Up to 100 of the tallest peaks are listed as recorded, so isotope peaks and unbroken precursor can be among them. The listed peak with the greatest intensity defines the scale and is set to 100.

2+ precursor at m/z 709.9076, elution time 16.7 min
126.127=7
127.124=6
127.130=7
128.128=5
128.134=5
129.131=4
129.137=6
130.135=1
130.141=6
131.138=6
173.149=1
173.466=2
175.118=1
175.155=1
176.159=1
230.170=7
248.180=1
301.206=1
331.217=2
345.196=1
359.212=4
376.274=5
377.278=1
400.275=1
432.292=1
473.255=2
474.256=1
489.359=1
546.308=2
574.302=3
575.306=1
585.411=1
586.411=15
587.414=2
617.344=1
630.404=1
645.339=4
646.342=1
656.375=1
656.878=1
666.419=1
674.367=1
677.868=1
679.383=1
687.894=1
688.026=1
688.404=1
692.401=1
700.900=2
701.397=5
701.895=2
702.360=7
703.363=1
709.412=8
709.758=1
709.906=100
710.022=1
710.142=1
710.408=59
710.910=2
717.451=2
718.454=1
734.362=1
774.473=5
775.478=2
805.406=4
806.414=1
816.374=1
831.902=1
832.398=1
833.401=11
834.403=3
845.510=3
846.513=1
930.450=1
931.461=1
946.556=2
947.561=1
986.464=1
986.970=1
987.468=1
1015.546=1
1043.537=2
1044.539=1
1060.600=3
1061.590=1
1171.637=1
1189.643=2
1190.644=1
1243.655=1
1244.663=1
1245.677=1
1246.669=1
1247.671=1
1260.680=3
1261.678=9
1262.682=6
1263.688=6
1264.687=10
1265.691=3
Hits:
1. (tmt)-ENTAGMPLK(tmt)	confident, 99%
PTMs: a TMT 6/10/11-plex tag on the N-terminus and a TMT 6/10/11-plex tag on K9 | Molecular formula: C56[13C]8H109N13[15N]2O18S | Precursor mass error: +0.1 ppm | Cleavages seen: 8 of 8 | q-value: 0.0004 | From protein: RRM domain-containing protein (CTHT_0033900, G0S622) | Observed mass: 1417.801 Da
Assignments:
709.906  prec++
710.408  prec++ isotope
586.411  y3+
833.401  b6+
127.130  reporter
126.127  reporter
230.170  cleaved tag
702.360  b5+
129.137  reporter
130.141  reporter
127.124  reporter
131.138  reporter
376.274  y1+
701.397  prec-NH3++
774.473  y5+
128.128  reporter
128.134  reporter
129.131  reporter
359.212  b1+
805.406  a6+
645.339  b4+
834.403  b6+ isotope
845.510  y6+
1060.600  y8+
574.302  b3+
587.414  y3+ isotope
1043.537  b8+
701.895  prec-NH3++ isotope
700.900  prec-H2O++
473.255  b2+
710.910  prec++ 2nd isotope
717.451  y4+
775.478  y5+ isotope
946.556  y7+
331.217  a1+
546.308  a3+
703.363  b5+ isotope
1044.539  b8+ isotope
846.513  y6+ isotope
617.344  a4+
930.450  b7+
1015.546  a8+
806.414  a6+ isotope
575.306  b3+ isotope
489.359  y2+
377.278  y1+ isotope
947.561  y7+ isotope
718.454  y4+ isotope
646.342  b4+ isotope
130.135  reporter
674.367  a5+
816.374  b6-NH3+
931.461  b7+ isotope
474.256  b2+ isotope

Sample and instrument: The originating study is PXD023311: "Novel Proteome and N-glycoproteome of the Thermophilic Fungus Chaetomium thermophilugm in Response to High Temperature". The sample was taken from Thermochaetoides thermophila. Recorded for this sample: strain: CGMCC 3.17990; material: mycelium; medium: CCM medium; time: 3 days growth; temperature: 30, 50 and 55 °C mixed in one TMT set; fraction: 2. Proteolysis was carried out with trypsin. Acquired on Q Exactive Plus with HCD.